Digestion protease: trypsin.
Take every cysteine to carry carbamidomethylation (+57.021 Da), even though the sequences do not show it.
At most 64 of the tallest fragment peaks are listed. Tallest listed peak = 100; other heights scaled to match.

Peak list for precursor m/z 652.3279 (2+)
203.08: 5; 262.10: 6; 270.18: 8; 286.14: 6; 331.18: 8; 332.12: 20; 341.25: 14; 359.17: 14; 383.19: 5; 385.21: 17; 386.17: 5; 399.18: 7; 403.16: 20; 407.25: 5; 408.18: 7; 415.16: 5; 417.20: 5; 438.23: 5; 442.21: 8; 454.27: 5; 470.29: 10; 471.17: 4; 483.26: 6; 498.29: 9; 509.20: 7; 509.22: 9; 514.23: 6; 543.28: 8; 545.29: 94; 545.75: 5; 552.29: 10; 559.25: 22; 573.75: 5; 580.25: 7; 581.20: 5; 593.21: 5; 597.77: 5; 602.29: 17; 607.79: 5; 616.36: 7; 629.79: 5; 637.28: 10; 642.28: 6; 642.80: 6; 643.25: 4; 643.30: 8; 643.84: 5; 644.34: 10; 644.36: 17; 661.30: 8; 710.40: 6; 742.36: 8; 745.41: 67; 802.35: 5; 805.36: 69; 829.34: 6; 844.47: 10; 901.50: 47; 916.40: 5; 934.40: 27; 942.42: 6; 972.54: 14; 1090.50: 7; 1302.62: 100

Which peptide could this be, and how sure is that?
AEMAGVTVPAETK
ID confidence: very strong

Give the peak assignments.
{"b3": 332.12, "int(MAGV)": 359.17, "int(PAET)": 399.18, "b4": 403.16, "y11-H2O(2+)": 543.28, "y5": 545.29, "y11(2+)": 552.29, "b6": 559.25, "b7-H2O": 642.28, "y6": 644.36, "y7": 745.41, "y8": 844.47, "y9": 901.50, "y10": 972.54}

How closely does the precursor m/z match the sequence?
We calculate m/z 652.3318, so the error is -5.9 ppm.

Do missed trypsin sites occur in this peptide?
No missed cleavages.

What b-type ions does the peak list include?
b3, b4 and b6.

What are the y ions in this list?
y5, y6, y7, y8, y9, y10 and y11.